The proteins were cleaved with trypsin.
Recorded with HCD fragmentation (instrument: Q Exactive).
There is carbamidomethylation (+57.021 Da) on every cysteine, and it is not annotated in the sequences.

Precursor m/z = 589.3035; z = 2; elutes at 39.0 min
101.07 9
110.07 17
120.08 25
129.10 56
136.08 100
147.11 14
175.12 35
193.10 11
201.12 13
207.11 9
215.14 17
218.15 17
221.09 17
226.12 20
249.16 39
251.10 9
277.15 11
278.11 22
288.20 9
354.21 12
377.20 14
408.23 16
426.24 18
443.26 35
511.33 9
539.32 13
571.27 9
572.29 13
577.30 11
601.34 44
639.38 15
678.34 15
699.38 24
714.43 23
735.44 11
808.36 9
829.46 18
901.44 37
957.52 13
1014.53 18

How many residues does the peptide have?
Residues: 11.

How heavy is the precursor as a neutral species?
1176.592 Da; that is (m/z − 1.00728) times 2.

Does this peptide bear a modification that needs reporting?
No.

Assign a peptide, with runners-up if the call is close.
YGGADIGQQIR 99%

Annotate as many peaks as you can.
y1 +R (175.12), y2 +I (288.20), y5 +GQQ (601.34), y6 +I (714.43), y7 +D (829.46), y9 +GA (957.52), y10 +G (1014.53), b2 +YG (221.09), b3 +G (278.11), a2 (193.10), Q immonium (101.07), Y immonium (136.08)

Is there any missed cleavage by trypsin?
None.

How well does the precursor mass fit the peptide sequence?
Expected m/z 589.3016; deviation +3.1 ppm.